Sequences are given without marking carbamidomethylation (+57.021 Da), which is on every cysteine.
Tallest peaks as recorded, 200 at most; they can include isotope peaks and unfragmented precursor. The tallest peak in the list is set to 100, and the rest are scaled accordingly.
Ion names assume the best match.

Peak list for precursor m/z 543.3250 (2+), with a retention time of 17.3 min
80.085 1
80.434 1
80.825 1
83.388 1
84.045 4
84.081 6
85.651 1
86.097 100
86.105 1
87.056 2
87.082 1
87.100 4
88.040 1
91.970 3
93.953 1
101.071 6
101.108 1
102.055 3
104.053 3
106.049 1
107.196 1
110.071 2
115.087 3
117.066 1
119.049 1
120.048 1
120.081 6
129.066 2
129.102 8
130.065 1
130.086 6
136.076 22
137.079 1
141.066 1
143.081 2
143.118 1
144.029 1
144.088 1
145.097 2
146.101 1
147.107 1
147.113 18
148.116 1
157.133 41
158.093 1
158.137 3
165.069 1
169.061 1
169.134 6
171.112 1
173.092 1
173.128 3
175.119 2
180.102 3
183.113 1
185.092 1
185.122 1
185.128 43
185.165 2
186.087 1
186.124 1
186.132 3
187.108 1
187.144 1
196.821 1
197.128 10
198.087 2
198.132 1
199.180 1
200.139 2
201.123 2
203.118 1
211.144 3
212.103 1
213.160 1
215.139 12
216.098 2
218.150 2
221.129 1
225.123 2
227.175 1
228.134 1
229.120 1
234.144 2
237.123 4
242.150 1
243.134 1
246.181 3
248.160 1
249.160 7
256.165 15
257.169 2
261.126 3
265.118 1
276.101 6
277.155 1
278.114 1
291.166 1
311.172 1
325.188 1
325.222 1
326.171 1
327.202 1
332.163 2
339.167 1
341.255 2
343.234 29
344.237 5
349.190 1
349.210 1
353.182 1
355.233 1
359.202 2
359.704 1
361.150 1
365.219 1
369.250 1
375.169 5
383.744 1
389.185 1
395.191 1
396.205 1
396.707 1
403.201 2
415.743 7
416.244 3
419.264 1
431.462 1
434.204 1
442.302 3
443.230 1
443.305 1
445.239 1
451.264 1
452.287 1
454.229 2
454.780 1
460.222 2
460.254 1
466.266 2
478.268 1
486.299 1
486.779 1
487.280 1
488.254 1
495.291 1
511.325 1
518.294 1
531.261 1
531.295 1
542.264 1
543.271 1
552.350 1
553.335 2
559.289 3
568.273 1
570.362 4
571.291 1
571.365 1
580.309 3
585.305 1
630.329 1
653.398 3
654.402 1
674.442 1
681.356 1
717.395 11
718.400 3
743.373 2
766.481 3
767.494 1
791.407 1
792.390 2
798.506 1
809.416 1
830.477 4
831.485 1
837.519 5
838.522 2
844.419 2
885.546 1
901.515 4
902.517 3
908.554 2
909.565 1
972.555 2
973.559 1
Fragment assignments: 86.097 (L/I immonium) | 185.128 (b2) | 157.133 (a2) | 343.234 (y3) | 147.113 (y1) | 256.165 (b3) | 717.395 (y6) | 197.128 (VP internal) | 129.102 (y1-H2O) | 415.743 (y7++) | 169.134 (VP-CO internal) | 84.081 (K-NH3 immonium) | 130.086 (y1-NH3) | 101.071 (Q immonium) | 276.101 (M[+15.9949]Q internal) | 375.169 (M[+15.9949]QV internal) | 837.519 (y8-CH4SO) | 344.237 (y3 isotope) | 901.515 (y8) | 570.362 (y5) | 84.045 (Q-NH3 immonium) | 830.477 (y7) | 246.181 (y2) | 442.302 (y4) | 653.398 (y6-CH4SO) | 416.244 (y7++ isotope) | 104.053 (M immonium) | 766.481 (y7-CH4SO) | 158.137 (a2 isotope) | 115.087 (AA-CO internal) | 902.517 (y8 isotope) | 718.400 (y6 isotope) | 261.126 (LM[+15.9949] internal) | 332.163 (ALM[+15.9949] internal) | 143.081 (AA internal) | 460.222 (ALM[+15.9949]Q internal) | 838.522 (y8-CH4SO isotope) | 972.555 (y9) | 908.554 (y9-CH4SO) | 341.255 (a4) | 403.201 (AALM[+15.9949] internal) | 553.335 (y5-NH3) | 200.139 (QV-CO internal) | 359.202 (y6++) | 257.169 (b3 isotope) | 973.559 (y9 isotope) | 488.254 (LM[+15.9949]QV internal) | 325.222 (y3-H2O) | 228.134 (QV internal) | 389.185 (LM[+15.9949]Q internal) | 359.704 (y6++ isotope) | 486.779 (y9++) | 369.250 (b4) | 419.264 (y8-CH4SO++) | 383.744 (y7-CH4SO++) | 443.305 (y4 isotope) | 831.485 (y7 isotope) | 654.402 (y6-CH4SO isotope) | 148.116 (y1 isotope) | 478.268 (y9-NH3++) | 451.264 (y8++) | 454.780 (y9-CH4SO++) | 909.565 (y9-CH4SO isotope) | 327.202 (y6-CH4SO++) | 452.287 (b5-CH4SO) | 325.188 (QVP internal) | 511.325 (precursor-CH4SO++) | 571.365 (y5 isotope) | 487.280 (y9++ isotope) | 101.108 (K immonium) | 198.132 (VP internal isotope)
Ranking:
- IAALM[+15.9949]QVPVK - 50%
- LAALM[+15.9949]QVPVK - 50%
Leucine and isoleucine cannot be told apart here.

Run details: The protease used was trypsin. Spectra from Q Exactive, fragmentation method HCD.